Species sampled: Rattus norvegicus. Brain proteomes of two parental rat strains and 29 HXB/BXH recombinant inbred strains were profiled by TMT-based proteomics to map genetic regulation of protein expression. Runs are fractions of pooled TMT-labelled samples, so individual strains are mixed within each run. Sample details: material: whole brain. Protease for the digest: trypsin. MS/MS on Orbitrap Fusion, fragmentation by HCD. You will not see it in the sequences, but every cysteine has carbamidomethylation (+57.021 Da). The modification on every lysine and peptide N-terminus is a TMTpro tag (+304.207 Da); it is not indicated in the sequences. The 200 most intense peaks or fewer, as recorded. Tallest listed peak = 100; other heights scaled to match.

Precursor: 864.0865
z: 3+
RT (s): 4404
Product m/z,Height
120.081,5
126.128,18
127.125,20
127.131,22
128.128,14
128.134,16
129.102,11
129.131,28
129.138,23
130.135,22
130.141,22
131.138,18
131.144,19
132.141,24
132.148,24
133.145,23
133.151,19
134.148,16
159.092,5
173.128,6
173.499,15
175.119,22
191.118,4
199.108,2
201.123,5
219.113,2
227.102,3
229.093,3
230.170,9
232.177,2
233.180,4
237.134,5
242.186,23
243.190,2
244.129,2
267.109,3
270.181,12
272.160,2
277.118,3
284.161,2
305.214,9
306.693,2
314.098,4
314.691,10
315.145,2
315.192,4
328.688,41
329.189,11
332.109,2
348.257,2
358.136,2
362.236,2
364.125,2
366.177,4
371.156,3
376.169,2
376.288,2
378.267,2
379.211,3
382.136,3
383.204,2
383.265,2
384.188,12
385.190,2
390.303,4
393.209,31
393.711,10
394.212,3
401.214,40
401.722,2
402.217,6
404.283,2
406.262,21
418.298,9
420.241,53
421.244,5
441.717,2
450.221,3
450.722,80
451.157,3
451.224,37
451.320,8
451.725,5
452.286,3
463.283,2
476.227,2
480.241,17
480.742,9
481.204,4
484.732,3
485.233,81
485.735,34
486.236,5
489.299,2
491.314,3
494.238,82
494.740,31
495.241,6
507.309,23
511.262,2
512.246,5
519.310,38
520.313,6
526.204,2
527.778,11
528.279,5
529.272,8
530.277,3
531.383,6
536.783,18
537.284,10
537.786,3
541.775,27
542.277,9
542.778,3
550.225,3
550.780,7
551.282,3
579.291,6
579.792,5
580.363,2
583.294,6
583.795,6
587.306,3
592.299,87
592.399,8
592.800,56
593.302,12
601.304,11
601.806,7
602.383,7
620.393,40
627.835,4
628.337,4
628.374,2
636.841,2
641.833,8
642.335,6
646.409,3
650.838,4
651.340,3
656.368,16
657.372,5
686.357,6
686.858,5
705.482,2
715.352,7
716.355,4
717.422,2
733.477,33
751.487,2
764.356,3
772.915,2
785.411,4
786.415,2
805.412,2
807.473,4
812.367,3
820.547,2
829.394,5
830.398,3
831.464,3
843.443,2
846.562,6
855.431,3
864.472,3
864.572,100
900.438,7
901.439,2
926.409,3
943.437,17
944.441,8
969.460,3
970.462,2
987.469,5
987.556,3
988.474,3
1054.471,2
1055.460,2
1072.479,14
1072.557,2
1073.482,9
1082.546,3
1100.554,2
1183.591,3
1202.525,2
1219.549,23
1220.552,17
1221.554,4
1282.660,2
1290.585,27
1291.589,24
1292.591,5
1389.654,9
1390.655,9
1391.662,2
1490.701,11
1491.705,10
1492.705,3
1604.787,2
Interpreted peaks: 175.119 y1 +R, 401.214 y3 +PE, 529.272 y4 +Q, 715.352 y5 +W, 829.394 y6 +N, 943.437 y7 +N, 1072.479 y8 +E, 1219.549 y9 +F, 1290.585 y10 +A, 1389.654 y11 +V, 1490.701 y12 +T, 420.241 b1 +D, 519.310 b2 +V, 656.368 b3 +H, 328.688 b3++, 785.411 b4 +E, 393.209 b4++, 900.438 b5 +D, 450.722 b5++, 987.469 b6 +S, 494.238 b6++, 1100.554 b7 +I, 550.780 b7++, 601.304 b8++ +T, 650.838 b9++ +V, 686.357 b10++ +A, 383.204 y3-H2O, 384.188 y3-NH3, 511.262 y4-H2O, 512.246 y4-NH3, 812.367 y6-NH3, 926.409 y7-NH3, 1054.471 y8-H2O, 1055.460 y8-NH3, 1202.525 y9-NH3, 441.717 b5-H2O++, 969.460 b6-H2O, 485.233 b6-H2O++, 1082.546 b7-H2O, 541.775 b7-H2O++, 1183.591 b8-H2O, 592.299 b8-H2O++, 1282.660 b9-H2O, 641.833 b9-H2O++, 491.314 a2, 628.374 a3, 1072.557 a7, 173.128 internal SI-CO, 191.118 internal AF-CO, 199.108 internal PE-CO, 201.123 internal SI, 219.113 internal AF, 227.102 internal PE, 229.093 internal NN, 237.134 internal VH, 267.109 internal HE, 272.160 internal TVA, 277.118 internal FE, 314.098 internal EDS-H2O, 315.145 internal WQ, 332.109 internal EDS, 358.136 internal ENN, 364.125 internal HED-H2O, 366.177 internal VHE, 382.136 internal HED, 481.204 internal VHED, 120.081 imm F, 159.092 imm W, 305.214 tag ion, 126.128 reporter, 127.125 reporter, 127.131 reporter, 128.128 reporter, 128.134 reporter, 129.131 reporter, 129.138 reporter, 130.135 reporter, 130.141 reporter, 131.138 reporter, 131.144 reporter, 132.141 reporter, 132.148 reporter, 133.145 reporter, 133.151 reporter, 134.148 reporter, 329.189 b3++ M+1, 385.190 y3-NH3 M+1, 393.711 b4++ M+1, 394.212 b4++ M+2, 402.217 y3 M+1, 421.244 b1 M+1, 451.224 b5++ M+1, 451.725 b5++ M+2, 485.735 b6-H2O++ M+1, 486.236 b6-H2O++ M+2, 494.740 b6++ M+1, 495.241 b6++ M+2, 520.313 b2 M+1, 530.277 y4 M+1, 542.277 b7-H2O++ M+1, 542.778 b7-H2O++ M+2, 551.282 b7++ M+1, 592.800 b8-H2O++ M+1, 593.302 b8-H2O++ M+2, 601.806 b8++ M+1, 642.335 b9-H2O++ M+1, 651.340 b9++ M+1, 657.372 b3 M+1, 686.858 b10++ M+1, 716.355 y5 M+1, 786.415 b4 M+1, 830.398 y6 M+1, 901.439 b5 M+1, 944.441 y7 M+1, 970.462 b6-H2O M+1, 988.474 b6 M+1, 1073.482 y8 M+1, 1220.552 y9 M+1, 1221.554 y9 M+2, 1291.589 y10 M+1, 1292.591 y10 M+2, 1390.655 y11 M+1, 1391.662 y11 M+2, 1491.705 y12 M+1, 1492.705 y12 M+2
First choice: DVHEDSITVAFENNWQPER
Match probability: 0.99
Modified residues: only the fixed ones; Calculated monoisotopic mass: 2589.2420 Da; Precursor error: -1.7 ppm; Backbone bonds with an ion: 17 of 18; From protein: Fragile X messenger ribonucleoprotein 1 (Fmr1, Q80WE1); Position in protein: 22-40